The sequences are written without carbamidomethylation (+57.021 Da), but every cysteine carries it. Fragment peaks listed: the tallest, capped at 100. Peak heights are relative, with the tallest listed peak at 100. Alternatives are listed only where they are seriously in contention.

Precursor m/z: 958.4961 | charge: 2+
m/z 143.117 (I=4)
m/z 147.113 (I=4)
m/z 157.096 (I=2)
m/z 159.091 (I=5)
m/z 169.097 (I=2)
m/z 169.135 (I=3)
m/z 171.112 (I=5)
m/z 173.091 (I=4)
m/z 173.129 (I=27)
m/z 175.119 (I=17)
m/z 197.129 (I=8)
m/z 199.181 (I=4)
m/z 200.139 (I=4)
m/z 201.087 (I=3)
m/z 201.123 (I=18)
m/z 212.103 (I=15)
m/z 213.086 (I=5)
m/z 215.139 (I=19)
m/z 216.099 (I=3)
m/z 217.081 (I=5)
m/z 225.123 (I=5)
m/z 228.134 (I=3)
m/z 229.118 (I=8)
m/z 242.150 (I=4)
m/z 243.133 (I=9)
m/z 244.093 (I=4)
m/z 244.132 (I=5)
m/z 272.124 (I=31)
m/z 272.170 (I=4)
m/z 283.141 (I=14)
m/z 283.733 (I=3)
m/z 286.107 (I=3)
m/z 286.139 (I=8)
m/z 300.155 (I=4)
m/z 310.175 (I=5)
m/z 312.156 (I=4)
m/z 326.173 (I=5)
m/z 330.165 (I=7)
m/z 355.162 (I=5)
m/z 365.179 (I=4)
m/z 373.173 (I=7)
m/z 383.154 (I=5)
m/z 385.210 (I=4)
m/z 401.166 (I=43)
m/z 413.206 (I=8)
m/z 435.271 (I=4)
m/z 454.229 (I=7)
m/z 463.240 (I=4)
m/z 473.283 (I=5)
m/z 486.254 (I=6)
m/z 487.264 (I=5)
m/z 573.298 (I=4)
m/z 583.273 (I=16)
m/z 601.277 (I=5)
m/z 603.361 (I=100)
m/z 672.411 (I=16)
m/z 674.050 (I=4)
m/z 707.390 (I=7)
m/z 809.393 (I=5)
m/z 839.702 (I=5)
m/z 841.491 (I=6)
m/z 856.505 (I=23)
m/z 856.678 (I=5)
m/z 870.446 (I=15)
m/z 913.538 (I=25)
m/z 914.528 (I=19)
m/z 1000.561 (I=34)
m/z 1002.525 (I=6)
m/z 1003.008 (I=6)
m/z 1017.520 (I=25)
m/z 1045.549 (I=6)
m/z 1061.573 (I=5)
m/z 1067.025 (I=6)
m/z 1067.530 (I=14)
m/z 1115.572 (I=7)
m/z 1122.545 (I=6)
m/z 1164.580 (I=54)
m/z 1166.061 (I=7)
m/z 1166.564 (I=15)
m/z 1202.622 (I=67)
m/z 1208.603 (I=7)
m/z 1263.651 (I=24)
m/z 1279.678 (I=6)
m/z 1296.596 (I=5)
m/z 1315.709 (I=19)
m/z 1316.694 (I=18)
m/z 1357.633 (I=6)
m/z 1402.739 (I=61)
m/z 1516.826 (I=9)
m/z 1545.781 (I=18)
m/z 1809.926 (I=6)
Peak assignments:
175.119	y1
435.271	y3
603.361	y5
856.505	y8
913.538	y9
1000.561	y10
1115.572	y11
1202.622	y12
1315.709	y13
1402.739	y14
272.124	b3
401.166	b4
601.277	b6
383.154	b4-H2O
583.273	b6-H2O
244.132	a3
373.173	a4
157.096	internal-GV
169.097	internal-PA
169.135	internal-VP-CO
173.129	internal-IS-CO
197.129	internal-VP
201.123	internal-IS
212.103	internal-GPG
215.139	internal-EI-CO
225.123	internal-EI-H2O
229.118	internal-VE
243.133	internal-EI
286.139	internal-GVE
312.156	internal-EIS-H2O
330.165	internal-EIS
Match: DGVEISISDSGPGVPAFLR
Chance of being right: 99%
Formula: C84H134N22O29
Monoisotopic mass: 1914.9687 Da
Error: +4.7 ppm
Matched intensity: 56%
Backbone bonds with an ion: 12 of 18
Source protein: histidine kinase (Bd1571, Q6MMQ5)

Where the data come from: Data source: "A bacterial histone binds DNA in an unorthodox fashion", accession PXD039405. Experimental condition: organism: Bdellovibrio bacteriovorus; material: cells; extract: whole cell extract; method: Q Exactive, HCD, 120 min gradient. The digest was prepared with trypsin. The experiment used HCD for fragmentation.